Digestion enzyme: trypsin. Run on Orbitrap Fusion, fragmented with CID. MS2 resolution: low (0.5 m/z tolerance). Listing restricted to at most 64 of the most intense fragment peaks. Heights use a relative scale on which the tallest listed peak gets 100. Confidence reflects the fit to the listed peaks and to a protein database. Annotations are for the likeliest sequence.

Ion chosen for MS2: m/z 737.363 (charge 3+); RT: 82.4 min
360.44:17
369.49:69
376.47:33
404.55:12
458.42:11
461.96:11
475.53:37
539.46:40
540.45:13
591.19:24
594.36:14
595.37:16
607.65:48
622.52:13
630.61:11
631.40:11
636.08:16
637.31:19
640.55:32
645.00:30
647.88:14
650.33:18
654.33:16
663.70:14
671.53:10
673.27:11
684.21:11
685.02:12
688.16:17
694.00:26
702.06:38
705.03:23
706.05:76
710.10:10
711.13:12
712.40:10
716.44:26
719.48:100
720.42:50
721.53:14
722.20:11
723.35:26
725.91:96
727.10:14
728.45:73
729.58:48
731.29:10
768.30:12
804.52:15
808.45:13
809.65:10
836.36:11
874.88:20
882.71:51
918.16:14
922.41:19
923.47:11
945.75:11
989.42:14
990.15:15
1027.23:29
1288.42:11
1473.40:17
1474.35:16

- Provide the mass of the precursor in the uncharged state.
  2209.067 Da, which is the difference m/z − 1.00728 multiplied by 3.

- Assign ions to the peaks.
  {"376.47": "y1", "539.46": "y2", "640.55": "y3", "369.49": "y4^2", "808.45": "y5", "922.41": "y6", "461.96": "y6^2", "650.33": "b6", "595.37": "b11^2", "645.00": "b12^2", "702.06": "b13^2", "836.36": "b16^2", "622.52": "y3-18", "636.08": "b12-18^2", "728.45": "b14-18^2", "540.45": "y2 isotope", "923.47": "y6 isotope"}

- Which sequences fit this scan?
  MTSGSWTETHAVNAPTYK[TMT6plex] (99%)

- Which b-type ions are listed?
  b6, b11, b12, b13 and b16.

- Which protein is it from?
  Receptor-type tyrosine-protein phosphatase kappa (Ptprk, P35822), residues 331 to 348; number of other genes with the same peptide: 1.

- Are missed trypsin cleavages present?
  No missed cleavages.